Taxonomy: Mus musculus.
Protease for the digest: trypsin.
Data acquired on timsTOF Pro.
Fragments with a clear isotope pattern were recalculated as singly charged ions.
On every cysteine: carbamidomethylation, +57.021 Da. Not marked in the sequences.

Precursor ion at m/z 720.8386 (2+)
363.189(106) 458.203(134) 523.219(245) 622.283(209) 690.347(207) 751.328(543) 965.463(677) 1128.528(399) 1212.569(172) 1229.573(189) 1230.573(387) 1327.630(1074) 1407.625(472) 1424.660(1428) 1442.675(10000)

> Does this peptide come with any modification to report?
Yes. The peptide carries the following: hydroxyisobutyrylation on K5.

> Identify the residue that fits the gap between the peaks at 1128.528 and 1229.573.
A difference of 101.045 is observed; it matches threonine (T), residue mass 101.048.

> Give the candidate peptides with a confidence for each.
NPTYK[+86.0368]EVCSEK
Posterior probability: 0.90

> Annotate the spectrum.
y3 = 363.189; b4-H2O = 458.203; y4 = 523.219; y5 = 622.283; b5 = 690.347; y6 = 751.328; y7 = 965.463; y8 = 1128.528; y9 = 1229.573

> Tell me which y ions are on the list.
y3, y4, y5, y6, y7, y8 and y9.

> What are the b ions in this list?
b5.

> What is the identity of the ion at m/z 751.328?
For m/z 751.328, the assignment is y6: the last 6 residues (EVCSEK), charge 1+.

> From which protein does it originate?
Mitochondrial peptide methionine sulfoxide reductase (Msra, Q9D6Y7), residues 100 to 110.